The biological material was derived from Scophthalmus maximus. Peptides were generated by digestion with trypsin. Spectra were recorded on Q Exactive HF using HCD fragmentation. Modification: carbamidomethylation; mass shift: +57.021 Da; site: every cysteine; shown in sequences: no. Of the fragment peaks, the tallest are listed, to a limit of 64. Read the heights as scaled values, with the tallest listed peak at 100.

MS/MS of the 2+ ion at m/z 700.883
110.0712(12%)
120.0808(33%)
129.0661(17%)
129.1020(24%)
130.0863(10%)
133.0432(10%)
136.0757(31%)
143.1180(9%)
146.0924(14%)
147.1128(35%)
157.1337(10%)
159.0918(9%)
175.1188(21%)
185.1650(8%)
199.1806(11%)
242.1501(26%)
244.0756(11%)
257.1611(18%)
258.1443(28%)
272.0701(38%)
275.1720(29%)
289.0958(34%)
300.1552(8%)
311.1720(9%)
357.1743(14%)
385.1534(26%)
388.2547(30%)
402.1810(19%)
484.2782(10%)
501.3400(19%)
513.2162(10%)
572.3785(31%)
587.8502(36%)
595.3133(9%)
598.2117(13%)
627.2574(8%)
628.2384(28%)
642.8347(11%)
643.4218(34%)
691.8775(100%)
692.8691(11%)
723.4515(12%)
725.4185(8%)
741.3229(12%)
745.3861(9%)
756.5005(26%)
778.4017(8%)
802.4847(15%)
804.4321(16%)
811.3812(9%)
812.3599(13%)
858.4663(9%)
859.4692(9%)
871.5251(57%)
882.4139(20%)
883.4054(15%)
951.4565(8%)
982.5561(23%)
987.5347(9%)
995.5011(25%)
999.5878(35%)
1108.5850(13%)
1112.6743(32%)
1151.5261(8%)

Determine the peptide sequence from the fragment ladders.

The 2+ precursor ion, m/z 700.883, has neutral mass 1399.751 Da.

y series, C-terminal end first, starting from the mass of water plus a proton (19.018):
y1 147.1128: +128.0950 = K
y2 275.1720: +128.0592 = Q
y3 388.2547: +113.0827 = L/I
y4 501.3400: +113.0853 = L/I
y5 572.3785: +71.0385 = A
y6 643.4218: +71.0433 = A
y7 756.5005: +113.0787 = L/I
y8 871.5251: +115.0246 = D
y9 999.5878: +128.0627 = Q
y10 1112.6743: +113.0865 = L/I
Final y -> MH+: 288.08 = possibly C(+57.02) + Q (order not shown)

b fragments, read from the N-terminus, starting with one proton (1.007):
b2 289.0958: +288.0885 = possibly C(+57.02) + Q (order not shown)
b3 402.1810: +113.0852 = L/I

Sequence with mass gaps: (288.0885 Da)LQDLAALLQK. Any L could be I.

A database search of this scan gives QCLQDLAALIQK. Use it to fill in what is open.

The gap of 288.0885 is QC[+57.0215], calculated 288.089.
The peptide's calculated mass is 1399.749 Da.

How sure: high
Explained peaks: 691.8775 prec-H2O++, 871.5251 y8, 272.0701 b2-NH3, 999.5878 y9, 147.1128 y1, 643.4218 y6, 289.0958 b2, 1112.6743 y10, 572.3785 y5, 388.2547 y3, 275.1720 y2, 628.2384 b5-NH3, 258.1443 y2-NH3, 385.1534 b3-NH3, 242.1501 int LQ, 756.5005 y7, 995.5011 b9-H2O, 129.1020 y1-H2O, 982.5561 y9-NH3, 882.4139 b8-H2O, 501.3400 y4, 402.1810 b3, 257.1611 y2-H2O, 883.4054 b8-NH3, 812.3599 b7-NH3, 1108.5850 b10-H2O, 741.3229 b6-NH3, 130.0863 y1-NH3, 513.2162 b4-NH3, 133.0432 C(cam) immonium, 811.3812 b7-H2O, 300.1552 int DLA, 627.2574 b5-H2O